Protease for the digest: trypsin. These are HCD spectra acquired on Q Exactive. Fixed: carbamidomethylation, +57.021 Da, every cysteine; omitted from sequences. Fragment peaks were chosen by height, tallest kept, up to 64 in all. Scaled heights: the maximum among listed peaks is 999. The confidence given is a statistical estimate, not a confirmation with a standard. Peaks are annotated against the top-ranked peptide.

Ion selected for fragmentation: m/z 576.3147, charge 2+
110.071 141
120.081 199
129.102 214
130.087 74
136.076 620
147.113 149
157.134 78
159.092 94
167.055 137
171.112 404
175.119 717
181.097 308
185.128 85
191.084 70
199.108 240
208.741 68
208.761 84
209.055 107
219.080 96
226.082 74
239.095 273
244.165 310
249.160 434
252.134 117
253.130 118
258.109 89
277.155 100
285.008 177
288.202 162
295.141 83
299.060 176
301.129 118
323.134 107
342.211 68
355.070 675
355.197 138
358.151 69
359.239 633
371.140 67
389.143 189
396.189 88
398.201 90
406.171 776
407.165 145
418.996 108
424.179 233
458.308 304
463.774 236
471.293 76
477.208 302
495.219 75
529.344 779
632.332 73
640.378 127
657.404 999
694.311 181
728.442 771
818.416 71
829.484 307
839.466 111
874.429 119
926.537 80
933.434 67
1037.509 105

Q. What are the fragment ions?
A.
ion	m/z
y1	175.12
y2	288.20
y3	359.24
y4	458.31
y5	529.34
y6	657.40
y7	728.44
y8	829.48
y9	926.54
y9^2+	463.77
b2	226.08
b3	323.13
b4	424.18
b5	495.22
b7	694.31
y3-NH3	342.21
y6-NH3	640.38
b2-NH3	209.06
b4-H2O	406.17
b5-H2O	477.21
a3	295.14
a4	396.19
int(AI-CO)	157.13
int(AV)	171.11
int(PT-H2O)	181.10
int(AI)	185.13
int(PT)	199.11
int(PTAQ)	398.20

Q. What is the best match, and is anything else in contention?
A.
#1 [-17.0265]-QNPTAQAVAIR: 99%

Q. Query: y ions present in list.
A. y1, y2, y3, y4, y5, y6, y7, y8 and y9.

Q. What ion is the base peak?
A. The signal at m/z 657.404 corresponds to y6, namely the last 6 residues (QAVAIR), charge 1+.

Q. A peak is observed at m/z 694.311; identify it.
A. At m/z 694.311 the ion is b7, which denotes the first 7 residues (QNPTAQA), charge 1+.

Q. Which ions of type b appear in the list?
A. b2, b3, b4, b5 and b7.